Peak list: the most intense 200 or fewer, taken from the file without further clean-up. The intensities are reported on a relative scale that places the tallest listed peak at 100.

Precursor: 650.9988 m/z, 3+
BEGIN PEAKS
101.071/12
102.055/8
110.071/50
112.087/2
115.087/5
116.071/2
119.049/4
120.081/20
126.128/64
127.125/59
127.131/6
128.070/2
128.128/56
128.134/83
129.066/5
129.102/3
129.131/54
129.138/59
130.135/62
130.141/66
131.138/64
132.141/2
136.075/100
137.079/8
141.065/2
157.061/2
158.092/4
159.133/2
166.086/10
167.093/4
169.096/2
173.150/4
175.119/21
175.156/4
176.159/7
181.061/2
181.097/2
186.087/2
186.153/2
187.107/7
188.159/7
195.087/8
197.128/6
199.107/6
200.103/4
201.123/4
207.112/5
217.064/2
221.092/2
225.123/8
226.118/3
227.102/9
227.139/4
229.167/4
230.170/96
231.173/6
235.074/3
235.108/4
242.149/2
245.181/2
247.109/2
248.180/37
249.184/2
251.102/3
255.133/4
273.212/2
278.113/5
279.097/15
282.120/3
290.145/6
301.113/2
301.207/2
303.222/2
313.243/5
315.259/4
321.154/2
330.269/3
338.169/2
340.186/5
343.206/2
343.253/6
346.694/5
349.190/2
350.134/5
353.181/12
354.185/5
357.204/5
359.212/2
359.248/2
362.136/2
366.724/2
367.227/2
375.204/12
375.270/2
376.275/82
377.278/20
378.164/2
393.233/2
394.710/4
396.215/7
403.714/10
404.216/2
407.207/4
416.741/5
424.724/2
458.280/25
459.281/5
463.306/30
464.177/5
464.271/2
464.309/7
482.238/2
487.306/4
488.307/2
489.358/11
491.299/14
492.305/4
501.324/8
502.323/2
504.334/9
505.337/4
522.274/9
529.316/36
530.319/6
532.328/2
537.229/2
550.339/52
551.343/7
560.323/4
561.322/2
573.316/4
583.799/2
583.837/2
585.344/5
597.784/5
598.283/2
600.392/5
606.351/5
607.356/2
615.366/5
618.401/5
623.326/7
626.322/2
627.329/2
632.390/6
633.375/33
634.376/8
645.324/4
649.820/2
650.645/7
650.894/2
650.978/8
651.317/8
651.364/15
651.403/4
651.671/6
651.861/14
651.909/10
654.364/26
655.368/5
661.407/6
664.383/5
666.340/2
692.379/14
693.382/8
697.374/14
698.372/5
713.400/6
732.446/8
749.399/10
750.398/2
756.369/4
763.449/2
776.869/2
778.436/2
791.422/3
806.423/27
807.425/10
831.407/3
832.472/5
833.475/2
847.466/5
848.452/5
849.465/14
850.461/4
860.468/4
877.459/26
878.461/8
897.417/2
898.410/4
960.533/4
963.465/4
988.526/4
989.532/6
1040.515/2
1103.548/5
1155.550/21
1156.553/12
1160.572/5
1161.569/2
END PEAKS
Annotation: 101.071 internal-GA-CO | 126.128 reporter ion | 127.125 reporter ion | 127.131 reporter ion | 128.128 reporter ion | 128.134 reporter ion | 129.066 internal-GA | 129.131 reporter ion | 129.138 reporter ion | 130.135 reporter ion | 130.141 reporter ion | 131.138 reporter ion | 132.141 reporter ion isotope | 136.075 Imm-Y | 137.079 Imm-Y isotope | 186.087 internal-GGA | 207.112 internal-AY-CO | 217.064 internal-M(ox)S-H2O | 221.092 internal-YG | 230.170 tag ion | 231.173 tag ion isotope | 235.074 internal-M(ox)S | 235.108 internal-AY | 247.109 internal-VM(ox) | 251.102 internal-YD-CO | 278.113 internal-YGG | 279.097 internal-YD | 340.186 y_4-H2O^2 | 346.694 b_3^2 | 349.190 y_4^2 | 350.134 internal-AYD | 359.248 y_1-NH3 | 362.136 internal-DVM(ox) | 375.204 b_4^2 | 376.275 y_1 | 377.278 y_1 isotope | 378.164 internal-YDV | 394.710 b_5-H2O^2 | 403.714 b_5^2 | 404.216 b_5^2 isotope | 458.280 b_1 | 459.281 b_1 isotope | 463.306 y_2 | 464.309 y_2 isotope | 501.324 a_2 | 502.323 a_2 isotope | 529.316 b_2 | 530.319 b_2 isotope | 532.328 y_3-H2O | 550.339 y_3 | 551.343 y_3 isotope | 633.375 y_4-CH4SO | 634.376 y_4-CH4SO isotope | 645.324 p-NH3^3 | 664.383 a_3 | 692.379 b_3 | 693.382 b_3 isotope | 697.374 y_4 | 698.372 y_4 isotope | 732.446 y_5-CH4SO | 749.399 b_4 | 750.398 b_4 isotope | 778.436 y_5-H2O | 806.423 b_5 | 807.425 b_5 isotope | 847.466 y_6-CH4SO | 849.465 a_6 | 850.461 a_6 isotope | 877.459 b_6 | 878.461 b_6 isotope | 1040.515 b_7 | 1155.550 b_8 | 1156.553 b_8 isotope
Putative peptide: (tmt)-K(succ)AYGGAYDVM(ox)SSK(tmt)
Certainty: 0.90
Modified residues: a TMT 6/10/11-plex tag on the N-terminus, succinylation on K1, oxidation on M10 and a TMT 6/10/11-plex tag on K13
Formula: C80[13C]8H137N17[15N]2O28S
Calculated mass: 1949.9810 Da
Precursor error: -3.3 ppm
Taxon: Mus musculus
Measured neutral mass: 1949.975 Da

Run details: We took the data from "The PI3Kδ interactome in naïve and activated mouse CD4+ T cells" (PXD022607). The biological source of the sample is Mus musculus. Affinity purification of biotin-tagged PI3K p110δ from primary mouse CD4+ T cells, compared with control purifications from BirA-only mice, identifies the p110δ interactome. Purifications from unstimulated and TCR-stimulated cells were compared, and the interactome of naïve CD4+ T cells was compared with that of IL-2-expanded T cell blasts. Three independent experiments were TMT10plex-labelled and pooled. Experimental condition: material: CD4+ T cell blasts; extract: streptavidin affinity purification; mixed: p110δ-AviTag vs control pull-down, unstimulated vs TCR-stimulated. The protease here was trypsin. Acquired on Q Exactive Plus with HCD.